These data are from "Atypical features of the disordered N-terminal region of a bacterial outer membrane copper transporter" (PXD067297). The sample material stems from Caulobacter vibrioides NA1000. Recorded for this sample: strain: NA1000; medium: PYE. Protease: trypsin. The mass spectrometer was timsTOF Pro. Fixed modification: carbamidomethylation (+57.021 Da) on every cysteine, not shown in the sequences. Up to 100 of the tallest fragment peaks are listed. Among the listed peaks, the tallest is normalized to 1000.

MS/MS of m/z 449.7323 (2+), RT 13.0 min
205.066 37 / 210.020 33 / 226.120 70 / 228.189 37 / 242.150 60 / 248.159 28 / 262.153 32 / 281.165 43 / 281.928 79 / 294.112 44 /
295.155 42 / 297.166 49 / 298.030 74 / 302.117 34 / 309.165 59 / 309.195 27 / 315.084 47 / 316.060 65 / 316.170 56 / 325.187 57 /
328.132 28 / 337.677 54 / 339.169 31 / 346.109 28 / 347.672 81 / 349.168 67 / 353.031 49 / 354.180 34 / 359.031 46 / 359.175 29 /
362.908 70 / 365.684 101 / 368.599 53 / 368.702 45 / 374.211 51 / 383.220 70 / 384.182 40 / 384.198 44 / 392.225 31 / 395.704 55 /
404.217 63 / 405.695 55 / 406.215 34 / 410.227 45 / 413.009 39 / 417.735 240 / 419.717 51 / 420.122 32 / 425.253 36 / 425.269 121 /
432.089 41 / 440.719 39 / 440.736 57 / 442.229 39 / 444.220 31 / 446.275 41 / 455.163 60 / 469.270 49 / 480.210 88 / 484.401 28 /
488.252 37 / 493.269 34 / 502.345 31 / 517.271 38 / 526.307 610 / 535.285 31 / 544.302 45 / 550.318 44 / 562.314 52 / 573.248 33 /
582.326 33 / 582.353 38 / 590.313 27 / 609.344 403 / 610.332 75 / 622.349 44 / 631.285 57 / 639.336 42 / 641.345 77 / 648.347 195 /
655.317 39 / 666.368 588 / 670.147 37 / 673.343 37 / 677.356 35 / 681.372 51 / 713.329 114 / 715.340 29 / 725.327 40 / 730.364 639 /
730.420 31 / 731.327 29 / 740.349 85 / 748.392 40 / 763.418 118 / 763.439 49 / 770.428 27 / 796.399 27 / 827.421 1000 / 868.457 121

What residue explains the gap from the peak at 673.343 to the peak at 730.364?
Here the gap is 57.021, a match for glycine (G) with its residue mass of 57.021.

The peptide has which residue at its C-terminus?
Arginine (R).

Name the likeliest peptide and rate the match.
APGM[Oxidation]TLHR
Confidence in the match: 95%

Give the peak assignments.
b3 at 226.120; y2-NH3 at 295.155; int PGM[Oxidation] at 302.117; y6 2+ at 365.684; y7-NH3 2+ at 405.695; parent-CH4SO 2+ at 417.735; y3 at 425.269; parent-H2O 2+ at 440.719; y4 at 526.307; y5-CH4SO at 609.344; y6-CH4SO at 666.368; y5 at 673.343; y6-NH3 at 713.329; y6 at 730.364; y7-CH4SO at 763.418; y7 at 827.421

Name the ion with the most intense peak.
That peak, m/z 827.421, is y7: the last 7 residues (PGMTLHR), charge 1+.